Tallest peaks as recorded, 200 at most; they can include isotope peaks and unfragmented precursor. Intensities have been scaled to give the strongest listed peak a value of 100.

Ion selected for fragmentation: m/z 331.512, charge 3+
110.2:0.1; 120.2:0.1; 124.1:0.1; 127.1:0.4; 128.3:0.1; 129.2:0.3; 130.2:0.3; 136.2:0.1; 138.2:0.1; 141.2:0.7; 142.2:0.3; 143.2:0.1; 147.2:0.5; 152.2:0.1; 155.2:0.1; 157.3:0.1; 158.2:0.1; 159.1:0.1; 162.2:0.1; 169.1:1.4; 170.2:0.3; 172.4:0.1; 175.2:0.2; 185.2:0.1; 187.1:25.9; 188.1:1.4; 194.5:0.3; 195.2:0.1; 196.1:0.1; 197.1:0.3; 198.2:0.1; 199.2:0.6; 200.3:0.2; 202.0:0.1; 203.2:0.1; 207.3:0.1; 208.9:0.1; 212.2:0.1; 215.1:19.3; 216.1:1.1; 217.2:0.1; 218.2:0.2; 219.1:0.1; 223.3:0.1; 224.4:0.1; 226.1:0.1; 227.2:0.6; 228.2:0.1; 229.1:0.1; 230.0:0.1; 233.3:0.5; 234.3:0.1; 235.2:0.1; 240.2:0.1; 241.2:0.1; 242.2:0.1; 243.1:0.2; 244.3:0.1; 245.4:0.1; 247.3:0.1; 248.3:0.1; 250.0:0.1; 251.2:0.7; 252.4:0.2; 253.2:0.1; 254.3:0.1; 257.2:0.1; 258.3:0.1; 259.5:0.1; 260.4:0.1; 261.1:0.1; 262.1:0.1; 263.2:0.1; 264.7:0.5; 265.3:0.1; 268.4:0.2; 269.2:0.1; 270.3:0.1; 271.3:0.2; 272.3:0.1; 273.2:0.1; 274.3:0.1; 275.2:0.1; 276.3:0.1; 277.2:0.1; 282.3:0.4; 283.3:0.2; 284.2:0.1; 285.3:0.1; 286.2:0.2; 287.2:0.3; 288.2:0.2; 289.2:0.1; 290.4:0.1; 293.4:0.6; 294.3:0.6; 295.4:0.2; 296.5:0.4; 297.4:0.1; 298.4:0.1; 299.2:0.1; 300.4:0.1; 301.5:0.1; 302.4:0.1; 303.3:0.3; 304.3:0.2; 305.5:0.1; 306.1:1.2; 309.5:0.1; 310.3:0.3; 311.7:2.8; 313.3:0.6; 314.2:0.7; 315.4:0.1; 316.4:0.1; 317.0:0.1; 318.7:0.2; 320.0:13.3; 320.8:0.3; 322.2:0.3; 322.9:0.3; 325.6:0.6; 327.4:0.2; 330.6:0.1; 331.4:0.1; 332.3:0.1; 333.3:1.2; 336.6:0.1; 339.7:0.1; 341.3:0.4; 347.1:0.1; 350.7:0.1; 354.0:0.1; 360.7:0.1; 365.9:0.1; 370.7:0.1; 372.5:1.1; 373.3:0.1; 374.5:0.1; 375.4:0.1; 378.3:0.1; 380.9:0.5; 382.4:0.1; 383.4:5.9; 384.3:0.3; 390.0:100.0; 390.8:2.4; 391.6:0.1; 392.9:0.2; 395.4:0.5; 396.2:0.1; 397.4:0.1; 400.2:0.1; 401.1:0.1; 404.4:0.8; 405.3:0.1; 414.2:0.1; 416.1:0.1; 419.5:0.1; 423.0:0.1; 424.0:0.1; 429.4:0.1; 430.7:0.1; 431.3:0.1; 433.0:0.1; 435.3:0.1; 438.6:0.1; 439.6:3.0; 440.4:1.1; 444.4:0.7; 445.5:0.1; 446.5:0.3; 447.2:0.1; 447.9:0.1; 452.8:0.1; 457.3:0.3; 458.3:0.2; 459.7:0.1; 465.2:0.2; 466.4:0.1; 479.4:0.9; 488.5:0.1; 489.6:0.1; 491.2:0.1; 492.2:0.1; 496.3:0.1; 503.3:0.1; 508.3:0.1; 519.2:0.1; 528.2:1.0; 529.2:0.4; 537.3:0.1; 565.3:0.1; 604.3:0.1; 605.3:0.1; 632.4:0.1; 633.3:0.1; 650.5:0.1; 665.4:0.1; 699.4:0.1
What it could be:
  DVLHAYFK, probability 0.90
Molecular formula: C48H69N11O12
Calculated mass: 991.5127 Da
Backbone bonds with an ion: 2 of 7
Measured neutral mass: 991.514 Da
Annotation: 187.1 a2, 215.1 b2, 390.0 y6++, 439.6 y7++

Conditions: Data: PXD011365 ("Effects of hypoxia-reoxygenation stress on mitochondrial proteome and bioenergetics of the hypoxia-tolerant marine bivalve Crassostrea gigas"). Organism of origin: Magallana gigas. Conditions of this sample: material: gill mitochondria; extract: phosphoprotein-enriched mitochondrial proteins. The protease used was trypsin. Expect fragment mass errors of up to 0.5 m/z.